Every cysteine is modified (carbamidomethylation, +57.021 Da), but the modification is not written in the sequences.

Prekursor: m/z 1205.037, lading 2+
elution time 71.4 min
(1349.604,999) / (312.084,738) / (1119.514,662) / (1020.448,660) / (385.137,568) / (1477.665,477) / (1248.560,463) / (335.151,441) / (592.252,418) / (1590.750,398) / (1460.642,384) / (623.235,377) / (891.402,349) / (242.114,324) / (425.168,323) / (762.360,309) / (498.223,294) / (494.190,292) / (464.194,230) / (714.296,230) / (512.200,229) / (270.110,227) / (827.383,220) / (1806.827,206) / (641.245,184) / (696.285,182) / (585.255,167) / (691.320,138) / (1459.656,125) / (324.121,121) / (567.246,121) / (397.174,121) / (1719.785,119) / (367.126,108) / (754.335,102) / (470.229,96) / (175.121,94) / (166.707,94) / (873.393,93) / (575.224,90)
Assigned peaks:
175.12	y1 +R
335.15	y2 +C
464.19	y3 +E
592.25	y4 +Q
691.32	y5 +V
762.36	y6 +A
891.40	y7 +E
1020.45	y8 +E
1119.51	y9 +V
1248.56	y10 +E
1349.60	y11 +T
1477.67	y12 +Q
1590.75	y13 +L
575.22	y4-17
873.39	y7-18
1459.66	y12-18
1460.64	y12-17
Possible peptides:
1. (ac)-M(ox)DADLSQLQTEVEEAVQECR, probability 99%
Modified residues: acetylation on the N-terminus and oxidation on M1
Formula: C96H157N27O41S2
Theoretical neutral mass: 2408.0472 Da
Share of listed intensity explained: 54%
Protein: Myosin-7 (MYH7, P12883)
Neutral mass: 2408.059 Da
Order not shown by the fragments: M1-Q7

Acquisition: Sample: Homo sapiens. Cleaved with trypsin. Fragmentation was done with HCD.